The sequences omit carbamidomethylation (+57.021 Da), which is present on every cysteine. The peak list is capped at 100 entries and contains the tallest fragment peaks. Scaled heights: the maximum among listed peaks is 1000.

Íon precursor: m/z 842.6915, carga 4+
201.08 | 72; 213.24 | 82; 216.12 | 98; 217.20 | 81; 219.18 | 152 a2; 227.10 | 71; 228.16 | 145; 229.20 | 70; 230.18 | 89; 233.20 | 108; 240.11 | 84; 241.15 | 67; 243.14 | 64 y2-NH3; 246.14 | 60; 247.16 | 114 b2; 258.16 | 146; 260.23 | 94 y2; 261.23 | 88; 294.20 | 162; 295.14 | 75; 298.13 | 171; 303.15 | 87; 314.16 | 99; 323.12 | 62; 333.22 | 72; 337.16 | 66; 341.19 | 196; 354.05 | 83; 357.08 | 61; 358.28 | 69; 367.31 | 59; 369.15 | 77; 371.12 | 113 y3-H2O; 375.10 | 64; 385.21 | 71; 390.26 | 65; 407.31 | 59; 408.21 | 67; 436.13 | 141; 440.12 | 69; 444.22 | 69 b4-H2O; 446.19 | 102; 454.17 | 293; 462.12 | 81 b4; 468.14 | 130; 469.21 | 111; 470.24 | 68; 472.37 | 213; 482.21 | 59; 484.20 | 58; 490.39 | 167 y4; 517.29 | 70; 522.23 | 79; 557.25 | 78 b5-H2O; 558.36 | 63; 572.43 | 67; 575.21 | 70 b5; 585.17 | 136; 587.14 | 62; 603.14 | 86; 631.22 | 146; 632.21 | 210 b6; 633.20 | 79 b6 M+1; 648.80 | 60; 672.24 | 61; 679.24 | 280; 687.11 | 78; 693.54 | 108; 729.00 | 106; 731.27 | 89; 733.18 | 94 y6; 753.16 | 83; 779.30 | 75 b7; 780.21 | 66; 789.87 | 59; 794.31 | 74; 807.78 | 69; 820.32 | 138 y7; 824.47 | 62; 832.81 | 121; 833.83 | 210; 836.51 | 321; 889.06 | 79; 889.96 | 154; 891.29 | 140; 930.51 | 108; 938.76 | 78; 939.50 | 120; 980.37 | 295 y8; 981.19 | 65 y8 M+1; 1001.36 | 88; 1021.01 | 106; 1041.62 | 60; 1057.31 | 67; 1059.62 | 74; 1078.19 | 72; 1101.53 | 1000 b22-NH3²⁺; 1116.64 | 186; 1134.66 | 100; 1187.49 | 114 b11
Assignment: FVSQIGFPVIVRPAYTLGGTGGGICSNETELK (0.90)
Modified residues: only the fixed ones
Elemental formula: C151H239N39O46S
Intensity explained: 27%
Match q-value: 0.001
Neutral mass: 3366.737 Da

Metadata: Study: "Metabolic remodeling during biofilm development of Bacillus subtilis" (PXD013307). Sample origin: Bacillus subtilis subsp. subtilis NCIB 3610 = ATCC 6051 = DSM 10. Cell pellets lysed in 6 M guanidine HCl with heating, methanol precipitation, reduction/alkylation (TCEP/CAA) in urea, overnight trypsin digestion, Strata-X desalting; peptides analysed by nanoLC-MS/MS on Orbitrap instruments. Proteolytic enzyme: trypsin. The experiment used HCD for fragmentation. Expect fragment mass errors of up to 0.5 m/z.